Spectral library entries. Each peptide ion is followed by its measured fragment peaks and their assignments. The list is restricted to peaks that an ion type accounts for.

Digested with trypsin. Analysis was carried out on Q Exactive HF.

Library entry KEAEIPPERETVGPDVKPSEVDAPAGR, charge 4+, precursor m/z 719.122
158.0930 440 <y1-NH3>, 175.1192 1319 <y1>, 226.1185 644 <int(PAG)>, 240.1345 2149 <b2-H2O>, 258.1452 1278 <b2>, 270.1091 835 <int(GPD)>, 296.1250 416 <int(PSE-H2O)>, 311.1728 544 <b3-H2O>, 312.1544 479 <b3-NH3>, 314.1351 939 <int(PSE)>,
330.1276 1885 <int(EAE)>, 369.1770 489 <int(VGPD)>, 383.2045 779 <int(PER)>, 400.2303 1949 <y4>, 441.2024 435 <b4-NH3>, 458.2249 874 <b4>, 471.2678 6395 <y5>, 499.7483 1527 <y10++>, 528.2317 453 <int(PSEVD)>, 553.3027 566 <b5-H2O>,
555.2804 620 <y11-NH3++>, 563.7932 530 <y11++>, 586.2950 2669 <y6>, 685.3679 2393 <y7>, 748.3846 1504 <b7-NH3>, 814.4042 1155 <y8>, 824.9123 532 <b15++>, 901.4335 2553 <y9>, 981.4644 888 <y10-NH3>, 998.4909 10000 <y10>
How sure: almost certain

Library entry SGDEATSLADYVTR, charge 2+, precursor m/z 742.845
136.0755 9754 <imm Y>, 145.0602 3958 <b2>, 175.1185 9075 <y1>, 260.0885 7823 <b3>, 276.1693 1853 <y2>, 316.1136 3167 <int(DEA)>, 371.1199 2493 <b4-H2O>, 538.2979 10000 <y4>, 653.3271 3292 <y5>, 724.3625 7916 <y6>,
837.4439 5573 <y7>, 924.4727 8901 <y8>, 1025.5212 8695 <y9>, 1096.5486 2289 <y10>
How sure: almost certain